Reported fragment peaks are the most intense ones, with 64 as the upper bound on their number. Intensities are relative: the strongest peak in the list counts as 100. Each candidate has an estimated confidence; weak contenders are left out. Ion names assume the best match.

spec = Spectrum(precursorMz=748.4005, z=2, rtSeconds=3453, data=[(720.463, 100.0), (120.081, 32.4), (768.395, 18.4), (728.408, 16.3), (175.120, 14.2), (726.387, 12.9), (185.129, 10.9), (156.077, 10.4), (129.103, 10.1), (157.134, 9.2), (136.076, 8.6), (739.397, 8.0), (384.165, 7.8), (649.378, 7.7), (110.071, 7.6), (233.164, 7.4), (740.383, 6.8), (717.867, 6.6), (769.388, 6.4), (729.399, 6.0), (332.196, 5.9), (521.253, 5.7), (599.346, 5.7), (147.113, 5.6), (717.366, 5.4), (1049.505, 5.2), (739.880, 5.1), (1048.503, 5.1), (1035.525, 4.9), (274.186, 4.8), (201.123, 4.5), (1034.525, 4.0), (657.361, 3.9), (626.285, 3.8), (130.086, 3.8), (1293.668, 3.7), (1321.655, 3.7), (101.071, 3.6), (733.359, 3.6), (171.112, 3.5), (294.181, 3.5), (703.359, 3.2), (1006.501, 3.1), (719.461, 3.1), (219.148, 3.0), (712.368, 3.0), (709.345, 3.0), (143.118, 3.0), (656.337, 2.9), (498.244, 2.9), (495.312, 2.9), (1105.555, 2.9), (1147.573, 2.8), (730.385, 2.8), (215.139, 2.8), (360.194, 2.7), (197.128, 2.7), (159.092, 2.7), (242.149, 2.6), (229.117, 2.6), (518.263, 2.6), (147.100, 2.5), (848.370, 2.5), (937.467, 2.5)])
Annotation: 175.12 is y1 +R; 360.19 is y3 +GQ; 657.36 is y6 +PSL; 728.41 is y7 +A; 656.34 is y12++; 185.13 is b2 +AL; 332.20 is b3 +F; 768.40 is b7; 1321.66 is b13; 1048.50 is y10-NH3; 1147.57 is y11-NH3; 1293.67 is y12-H2O; 157.13 is a2; 739.40 is p-H2O++; 739.88 is p-NH3++; 101.07 is imm. Q; 120.08 is imm. F; 740.38 is p-NH3++ iso1; 1049.51 is y10-NH3 iso1
Sequences that fit:
- ALFVTVDAPSLGQR with a sodium ion in place of a proton (+21.982 Da); the site is not settled | 0.35

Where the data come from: The sample material stems from Saccharomyces cerevisiae. The sample: material: mitochondria; genotype: fmp40 deletion; method: Orbitrap Exploris 480, DDA positive mode. The digestion used trypsin. Fragmented using HCD.